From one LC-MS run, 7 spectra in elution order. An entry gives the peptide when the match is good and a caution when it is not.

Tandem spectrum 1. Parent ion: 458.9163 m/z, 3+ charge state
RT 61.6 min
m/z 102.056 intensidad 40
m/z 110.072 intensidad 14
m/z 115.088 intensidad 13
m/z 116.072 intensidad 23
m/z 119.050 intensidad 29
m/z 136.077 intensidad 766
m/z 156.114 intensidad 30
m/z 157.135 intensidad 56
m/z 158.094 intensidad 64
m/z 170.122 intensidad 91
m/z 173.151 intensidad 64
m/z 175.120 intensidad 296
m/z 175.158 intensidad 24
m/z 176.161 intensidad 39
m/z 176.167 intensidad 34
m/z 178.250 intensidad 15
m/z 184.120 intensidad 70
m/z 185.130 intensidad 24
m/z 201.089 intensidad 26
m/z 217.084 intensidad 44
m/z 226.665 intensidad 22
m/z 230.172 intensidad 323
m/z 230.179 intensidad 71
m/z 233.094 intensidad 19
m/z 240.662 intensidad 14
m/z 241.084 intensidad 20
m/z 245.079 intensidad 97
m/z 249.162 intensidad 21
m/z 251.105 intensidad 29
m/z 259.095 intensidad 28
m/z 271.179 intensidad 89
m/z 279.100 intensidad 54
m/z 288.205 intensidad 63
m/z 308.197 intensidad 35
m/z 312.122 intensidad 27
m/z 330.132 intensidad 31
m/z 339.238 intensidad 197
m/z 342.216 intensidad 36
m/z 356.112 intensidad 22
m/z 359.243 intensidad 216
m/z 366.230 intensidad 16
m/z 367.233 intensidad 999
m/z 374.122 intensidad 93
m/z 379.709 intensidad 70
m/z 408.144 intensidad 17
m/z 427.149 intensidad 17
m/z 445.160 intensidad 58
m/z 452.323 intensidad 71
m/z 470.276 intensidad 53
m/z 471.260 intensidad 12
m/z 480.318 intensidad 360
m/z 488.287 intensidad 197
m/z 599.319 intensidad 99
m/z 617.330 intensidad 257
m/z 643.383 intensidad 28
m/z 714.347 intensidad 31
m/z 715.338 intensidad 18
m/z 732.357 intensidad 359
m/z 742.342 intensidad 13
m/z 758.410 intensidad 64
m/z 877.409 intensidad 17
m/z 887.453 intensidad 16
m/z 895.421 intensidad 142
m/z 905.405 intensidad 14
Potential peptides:
#1 (tmt)-HIYDEEAIR (confident)
Intensity explained: 90% | Protein's organism: Desulfitobacterium hafniense | Specificity: one end was not made by the enzyme
Assigned peaks: 102.056 is Imm-E; 110.072 is Imm-H; 136.077 is Imm-Y; 157.135 is int. AI-CO; 158.094 is y(1)-NH3; 175.120 is y(1); 184.120 is b(1) 2+; 185.130 is int. AI; 201.089 is int. EA; 217.084 is int. DE-CO; 230.172 is whole tag; 240.662 is b(2) 2+; 241.084 is int. EE-H2O; 245.079 is int. DE; 251.105 is int. YD-CO; 259.095 is int. EE; 271.179 is y(2)-NH3; 279.100 is int. YD; 288.205 is y(2); 312.122 is int. EEA-H2O; 330.132 is int. EEA; 339.238 is a(1); 342.216 is y(3)-NH3; 356.112 is int. DEE-H2O; 359.243 is y(3); 367.233 is b(1); 374.122 is int. DEE; 379.709 is b(4) 2+; 408.144 is int. YDE; 445.160 is int. DEEA; 452.323 is a(2); 470.276 is y(4)-H2O; 471.260 is y(4)-NH3; 480.318 is b(2); 488.287 is y(4); 599.319 is y(5)-H2O; 617.330 is y(5); 643.383 is b(3); 714.347 is y(6)-H2O; 715.338 is y(6)-NH3; 732.357 is y(6); 758.410 is b(4); 877.409 is y(7)-H2O; 887.453 is b(5); 895.421 is y(7)

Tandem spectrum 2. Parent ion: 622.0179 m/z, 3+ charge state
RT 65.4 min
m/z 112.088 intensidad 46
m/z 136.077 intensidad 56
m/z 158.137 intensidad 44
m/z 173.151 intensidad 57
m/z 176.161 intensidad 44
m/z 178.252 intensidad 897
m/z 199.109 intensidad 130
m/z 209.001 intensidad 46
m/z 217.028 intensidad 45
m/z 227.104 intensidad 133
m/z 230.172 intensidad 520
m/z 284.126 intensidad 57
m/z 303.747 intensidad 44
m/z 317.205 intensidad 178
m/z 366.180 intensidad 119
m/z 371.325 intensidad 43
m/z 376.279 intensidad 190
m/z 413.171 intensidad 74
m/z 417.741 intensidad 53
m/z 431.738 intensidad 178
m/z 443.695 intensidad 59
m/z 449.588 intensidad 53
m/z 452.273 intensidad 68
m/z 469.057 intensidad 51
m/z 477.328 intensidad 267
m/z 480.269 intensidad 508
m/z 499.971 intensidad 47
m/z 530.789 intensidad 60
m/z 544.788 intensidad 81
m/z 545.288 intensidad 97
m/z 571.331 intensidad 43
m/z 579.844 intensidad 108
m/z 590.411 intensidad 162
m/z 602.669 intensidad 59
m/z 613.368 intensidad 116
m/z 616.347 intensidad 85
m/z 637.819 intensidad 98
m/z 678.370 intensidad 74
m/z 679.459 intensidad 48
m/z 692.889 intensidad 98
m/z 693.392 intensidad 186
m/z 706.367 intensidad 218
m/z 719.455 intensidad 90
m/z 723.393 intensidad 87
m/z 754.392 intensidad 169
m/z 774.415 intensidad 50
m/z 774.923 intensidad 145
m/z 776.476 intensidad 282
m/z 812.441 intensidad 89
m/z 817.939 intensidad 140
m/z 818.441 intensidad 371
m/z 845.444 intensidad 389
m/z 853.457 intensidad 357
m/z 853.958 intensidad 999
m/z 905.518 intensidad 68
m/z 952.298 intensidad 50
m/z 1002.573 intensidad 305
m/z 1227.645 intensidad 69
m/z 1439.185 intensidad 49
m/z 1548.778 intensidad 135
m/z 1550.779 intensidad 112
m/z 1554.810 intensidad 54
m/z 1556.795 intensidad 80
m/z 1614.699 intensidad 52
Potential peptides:
#1 (tmt)-SYPERPEGELTK(tmt) (confident)
Intensity explained: 45% | Protein's organism: Desulfitobacterium hafniense | Specificity: one end was not made by the enzyme
Assigned peaks: 112.088 is Imm-R-NH3; 136.077 is Imm-Y; 230.172 is whole tag; 284.126 is int. PEG; 317.205 is b(1); 376.279 is y(1); 413.171 is int. PEGE; 431.738 is b(5) 2+; 452.273 is a(2); 477.328 is y(2); 480.269 is b(2); 544.788 is b(7) 2+; 545.288 is b(7) 2+ isotope; 571.331 is y(8)-NH3 2+; 579.844 is y(8) 2+; 590.411 is y(3); 616.347 is prec-NH3 3+; 637.819 is b(9) 2+; 678.370 is a(4); 692.889 is y(10) 2+; 706.367 is b(4); 719.455 is y(4); 774.415 is y(11) 2+; 776.476 is y(5); 845.444 is b(5)-NH3; 905.518 is y(6); 1002.573 is y(7)

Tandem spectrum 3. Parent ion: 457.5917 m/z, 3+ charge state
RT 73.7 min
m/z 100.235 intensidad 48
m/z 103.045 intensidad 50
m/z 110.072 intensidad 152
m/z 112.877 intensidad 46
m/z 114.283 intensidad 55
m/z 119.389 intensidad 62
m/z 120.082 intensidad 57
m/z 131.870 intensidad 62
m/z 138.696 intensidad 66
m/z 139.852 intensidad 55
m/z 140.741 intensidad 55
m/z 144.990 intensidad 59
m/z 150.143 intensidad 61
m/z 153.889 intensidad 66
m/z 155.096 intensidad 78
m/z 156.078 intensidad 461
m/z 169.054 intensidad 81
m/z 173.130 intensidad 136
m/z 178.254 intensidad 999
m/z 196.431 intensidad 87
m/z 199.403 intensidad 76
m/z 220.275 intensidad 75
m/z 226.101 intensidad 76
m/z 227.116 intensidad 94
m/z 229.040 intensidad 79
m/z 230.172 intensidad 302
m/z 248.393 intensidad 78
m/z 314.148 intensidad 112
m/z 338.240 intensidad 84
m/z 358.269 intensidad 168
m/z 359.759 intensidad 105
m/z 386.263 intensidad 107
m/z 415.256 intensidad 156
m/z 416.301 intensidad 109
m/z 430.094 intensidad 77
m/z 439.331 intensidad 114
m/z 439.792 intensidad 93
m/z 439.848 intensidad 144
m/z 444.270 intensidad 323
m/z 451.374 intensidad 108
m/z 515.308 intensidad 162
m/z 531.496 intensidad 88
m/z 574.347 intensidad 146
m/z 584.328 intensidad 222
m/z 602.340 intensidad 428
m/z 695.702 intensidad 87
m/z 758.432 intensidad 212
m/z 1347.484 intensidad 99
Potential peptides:
#1 (tmt)-VDASVGVTVSAH (confident)
Intensity explained: 39% | Protein's organism: Desulfitobacterium hafniense | Specificity: one end was not made by the enzyme
Assigned peaks: 110.072 is Imm-H; 156.078 is y(1); 227.116 is y(2); 230.172 is whole tag; 314.148 is y(3); 444.270 is b(2); 515.308 is b(3); 574.347 is a(4); 584.328 is b(4)-H2O; 602.340 is b(4); 758.432 is b(6)

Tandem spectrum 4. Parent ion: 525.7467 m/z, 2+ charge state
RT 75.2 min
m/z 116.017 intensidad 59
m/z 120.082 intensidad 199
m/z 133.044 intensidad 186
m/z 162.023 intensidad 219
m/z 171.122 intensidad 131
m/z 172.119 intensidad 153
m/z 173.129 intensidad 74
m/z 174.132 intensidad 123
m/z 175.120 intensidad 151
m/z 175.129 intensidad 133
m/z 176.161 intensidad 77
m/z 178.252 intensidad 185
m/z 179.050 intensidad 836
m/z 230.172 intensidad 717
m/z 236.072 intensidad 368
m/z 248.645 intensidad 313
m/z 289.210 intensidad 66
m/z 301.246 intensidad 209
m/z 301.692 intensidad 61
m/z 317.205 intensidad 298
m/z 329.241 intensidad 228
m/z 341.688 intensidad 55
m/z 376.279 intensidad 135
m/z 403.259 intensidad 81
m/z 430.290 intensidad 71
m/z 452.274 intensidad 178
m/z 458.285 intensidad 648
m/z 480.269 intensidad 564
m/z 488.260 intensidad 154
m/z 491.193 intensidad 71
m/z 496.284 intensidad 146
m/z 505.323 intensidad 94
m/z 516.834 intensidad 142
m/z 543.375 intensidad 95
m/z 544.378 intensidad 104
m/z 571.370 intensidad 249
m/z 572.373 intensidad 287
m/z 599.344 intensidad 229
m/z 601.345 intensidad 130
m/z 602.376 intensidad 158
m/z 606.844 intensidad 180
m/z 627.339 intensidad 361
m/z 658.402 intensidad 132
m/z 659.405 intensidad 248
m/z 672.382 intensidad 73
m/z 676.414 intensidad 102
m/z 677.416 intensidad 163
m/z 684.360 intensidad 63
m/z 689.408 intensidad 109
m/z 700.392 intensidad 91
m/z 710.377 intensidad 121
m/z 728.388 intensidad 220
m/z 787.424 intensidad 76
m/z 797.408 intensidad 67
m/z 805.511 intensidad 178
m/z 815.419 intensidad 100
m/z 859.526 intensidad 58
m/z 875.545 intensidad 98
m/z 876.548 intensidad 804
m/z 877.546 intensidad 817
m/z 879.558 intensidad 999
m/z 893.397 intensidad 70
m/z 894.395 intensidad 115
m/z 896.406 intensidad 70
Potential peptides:
#1 (tmt)-SYFTSGC(cam) (confident)
Intensity explained: 34% | Protein's organism: Desulfitobacterium hafniense | Specificity: one end was not made by the enzyme
Assigned peaks: 120.082 is Imm-F; 133.044 is Imm-C(cam); 179.050 is y(1); 230.172 is whole tag; 236.072 is y(2); 289.210 is a(1); 317.205 is b(1); 452.274 is a(2); 480.269 is b(2); 599.344 is a(3); 627.339 is b(3); 700.392 is a(4); 710.377 is b(4)-H2O; 728.388 is b(4); 787.424 is a(5); 797.408 is b(5)-H2O; 815.419 is b(5)

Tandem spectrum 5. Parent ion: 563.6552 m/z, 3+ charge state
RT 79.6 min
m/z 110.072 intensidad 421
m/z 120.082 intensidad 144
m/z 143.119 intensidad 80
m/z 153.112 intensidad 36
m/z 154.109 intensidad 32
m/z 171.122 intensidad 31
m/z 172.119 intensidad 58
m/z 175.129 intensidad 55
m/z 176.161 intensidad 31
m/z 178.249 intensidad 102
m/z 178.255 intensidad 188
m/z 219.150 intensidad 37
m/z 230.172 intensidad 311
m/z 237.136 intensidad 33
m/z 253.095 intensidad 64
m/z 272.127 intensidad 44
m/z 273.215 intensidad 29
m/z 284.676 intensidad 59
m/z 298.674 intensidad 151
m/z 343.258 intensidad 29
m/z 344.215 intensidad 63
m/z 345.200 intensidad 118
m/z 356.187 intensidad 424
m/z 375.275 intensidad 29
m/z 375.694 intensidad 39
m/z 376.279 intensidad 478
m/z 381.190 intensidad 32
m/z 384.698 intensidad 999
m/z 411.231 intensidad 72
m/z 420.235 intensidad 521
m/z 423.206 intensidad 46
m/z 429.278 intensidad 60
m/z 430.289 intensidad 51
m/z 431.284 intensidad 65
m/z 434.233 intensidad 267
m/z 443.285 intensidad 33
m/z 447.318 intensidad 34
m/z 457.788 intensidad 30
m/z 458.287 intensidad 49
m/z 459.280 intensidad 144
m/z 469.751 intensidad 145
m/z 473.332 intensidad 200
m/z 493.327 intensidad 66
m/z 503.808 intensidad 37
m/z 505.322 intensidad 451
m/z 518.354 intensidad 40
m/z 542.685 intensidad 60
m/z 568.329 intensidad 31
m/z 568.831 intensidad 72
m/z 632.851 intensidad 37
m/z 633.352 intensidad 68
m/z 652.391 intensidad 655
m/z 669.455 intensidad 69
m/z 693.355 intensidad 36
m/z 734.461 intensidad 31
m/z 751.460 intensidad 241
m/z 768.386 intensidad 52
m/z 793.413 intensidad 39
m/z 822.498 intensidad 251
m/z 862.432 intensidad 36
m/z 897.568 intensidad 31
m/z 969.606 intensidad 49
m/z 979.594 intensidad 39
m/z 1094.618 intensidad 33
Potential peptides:
#1 (tmt)-NVH(ox)DGVAVFEK(tmt) (leaning)
Assigned peaks: 110.072 is Imm-H; 120.082 is Imm-F; 230.172 is whole tag; 272.127 is int. DGV; 298.674 is b(3) 2+; 344.215 is b(1); 356.187 is b(4) 2+; 375.694 is b(5)-H2O 2+; 376.279 is y(1); 384.698 is b(5) 2+; 434.233 is b(6) 2+; 443.285 is b(2); 469.751 is b(7) 2+; 505.322 is y(2); 652.391 is y(3); 693.355 is b(4)-H2O; 751.460 is y(4); 768.386 is b(5); 822.498 is y(5)

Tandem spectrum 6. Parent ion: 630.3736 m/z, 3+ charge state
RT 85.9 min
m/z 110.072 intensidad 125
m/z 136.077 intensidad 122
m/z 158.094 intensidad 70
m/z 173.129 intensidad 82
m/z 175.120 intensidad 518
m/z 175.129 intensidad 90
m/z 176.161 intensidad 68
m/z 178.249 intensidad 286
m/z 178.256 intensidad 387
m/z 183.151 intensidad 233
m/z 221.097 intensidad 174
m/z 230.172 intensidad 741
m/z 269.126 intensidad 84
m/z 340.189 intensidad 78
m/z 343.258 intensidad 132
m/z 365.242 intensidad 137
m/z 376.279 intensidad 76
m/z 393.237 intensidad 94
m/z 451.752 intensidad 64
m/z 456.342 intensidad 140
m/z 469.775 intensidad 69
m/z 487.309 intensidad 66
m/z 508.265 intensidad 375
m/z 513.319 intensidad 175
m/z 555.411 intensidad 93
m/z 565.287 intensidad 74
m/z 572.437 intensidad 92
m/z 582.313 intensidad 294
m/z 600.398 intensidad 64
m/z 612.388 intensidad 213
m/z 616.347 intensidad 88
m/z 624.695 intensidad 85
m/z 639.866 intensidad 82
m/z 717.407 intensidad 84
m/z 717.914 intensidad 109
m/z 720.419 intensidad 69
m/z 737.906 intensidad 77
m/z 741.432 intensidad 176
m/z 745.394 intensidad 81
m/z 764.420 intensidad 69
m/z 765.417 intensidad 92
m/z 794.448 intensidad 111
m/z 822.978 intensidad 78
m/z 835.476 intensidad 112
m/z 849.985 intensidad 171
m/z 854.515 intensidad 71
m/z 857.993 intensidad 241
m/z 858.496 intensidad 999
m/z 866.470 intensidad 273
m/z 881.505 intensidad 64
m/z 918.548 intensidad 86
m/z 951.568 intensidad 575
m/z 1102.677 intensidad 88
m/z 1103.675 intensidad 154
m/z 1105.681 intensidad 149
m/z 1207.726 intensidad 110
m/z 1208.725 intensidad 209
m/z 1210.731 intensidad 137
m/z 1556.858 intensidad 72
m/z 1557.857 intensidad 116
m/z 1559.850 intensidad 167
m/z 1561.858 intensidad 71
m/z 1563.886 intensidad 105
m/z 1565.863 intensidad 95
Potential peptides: no peptide assigned

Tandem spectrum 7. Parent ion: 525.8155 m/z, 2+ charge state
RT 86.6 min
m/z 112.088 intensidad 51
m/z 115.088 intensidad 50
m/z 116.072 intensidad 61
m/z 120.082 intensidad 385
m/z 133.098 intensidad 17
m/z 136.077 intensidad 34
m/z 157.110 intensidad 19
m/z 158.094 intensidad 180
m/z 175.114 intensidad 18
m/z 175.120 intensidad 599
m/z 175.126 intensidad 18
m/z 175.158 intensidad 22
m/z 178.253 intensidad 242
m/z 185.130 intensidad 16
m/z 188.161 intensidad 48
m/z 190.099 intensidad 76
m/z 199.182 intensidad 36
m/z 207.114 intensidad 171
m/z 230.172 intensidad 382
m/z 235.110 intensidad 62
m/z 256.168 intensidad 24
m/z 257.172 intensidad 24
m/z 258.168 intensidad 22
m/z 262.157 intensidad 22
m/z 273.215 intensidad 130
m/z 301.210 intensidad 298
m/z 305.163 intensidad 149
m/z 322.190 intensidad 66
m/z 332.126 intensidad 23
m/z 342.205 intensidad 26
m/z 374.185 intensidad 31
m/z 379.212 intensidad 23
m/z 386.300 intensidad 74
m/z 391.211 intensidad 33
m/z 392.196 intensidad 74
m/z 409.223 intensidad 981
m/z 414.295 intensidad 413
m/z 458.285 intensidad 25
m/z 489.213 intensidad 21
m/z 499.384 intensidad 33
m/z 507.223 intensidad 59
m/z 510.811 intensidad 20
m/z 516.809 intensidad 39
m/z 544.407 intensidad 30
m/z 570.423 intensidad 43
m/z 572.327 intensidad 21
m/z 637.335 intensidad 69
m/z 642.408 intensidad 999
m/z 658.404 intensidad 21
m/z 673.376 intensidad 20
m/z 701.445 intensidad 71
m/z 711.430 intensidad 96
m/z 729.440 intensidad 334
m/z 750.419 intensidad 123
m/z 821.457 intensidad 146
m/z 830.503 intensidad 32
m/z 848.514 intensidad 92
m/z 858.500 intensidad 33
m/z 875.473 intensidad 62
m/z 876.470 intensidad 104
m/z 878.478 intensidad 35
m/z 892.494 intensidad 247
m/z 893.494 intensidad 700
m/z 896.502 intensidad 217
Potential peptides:
#1 (tmt)-ALIDSFR (fairly confident)
Intensity explained: 69% | Protein's organism: Desulfitobacterium hafniense | Specificity: one end was not made by the enzyme
Assigned peaks: 112.088 is Imm-R-NH3; 120.082 is Imm-F; 157.110 is y(1)-H2O; 158.094 is y(1)-NH3; 175.120 is y(1); 207.114 is int. SF-CO; 230.172 is whole tag; 235.110 is int. SF; 273.215 is a(1); 301.210 is b(1); 305.163 is y(2)-NH3; 322.190 is y(2); 342.205 is int. LID; 386.300 is a(2); 391.211 is y(3)-H2O; 392.196 is y(3)-NH3; 409.223 is y(3); 414.295 is b(2); 499.384 is a(3); 507.223 is y(4)-NH3; 516.809 is prec-H2O 2+; 637.335 is y(5); 642.408 is b(4); 701.445 is a(5); 711.430 is b(5)-H2O; 729.440 is b(5); 750.419 is y(6); 858.500 is b(6)-H2O

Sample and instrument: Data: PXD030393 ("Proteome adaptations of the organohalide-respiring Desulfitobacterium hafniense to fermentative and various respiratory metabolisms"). The sample material stems from Desulfitobacterium hafniense DCB-2. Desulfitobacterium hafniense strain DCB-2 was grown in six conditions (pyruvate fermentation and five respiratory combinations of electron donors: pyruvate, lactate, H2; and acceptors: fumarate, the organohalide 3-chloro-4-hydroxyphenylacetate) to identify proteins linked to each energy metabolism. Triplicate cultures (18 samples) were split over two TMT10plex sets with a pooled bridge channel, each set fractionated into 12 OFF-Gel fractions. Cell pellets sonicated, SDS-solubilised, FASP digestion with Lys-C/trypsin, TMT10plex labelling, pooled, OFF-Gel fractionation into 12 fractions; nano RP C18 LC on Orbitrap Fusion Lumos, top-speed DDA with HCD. The protease here was trypsin. Spectra from Orbitrap Fusion Lumos, fragmentation method HCD.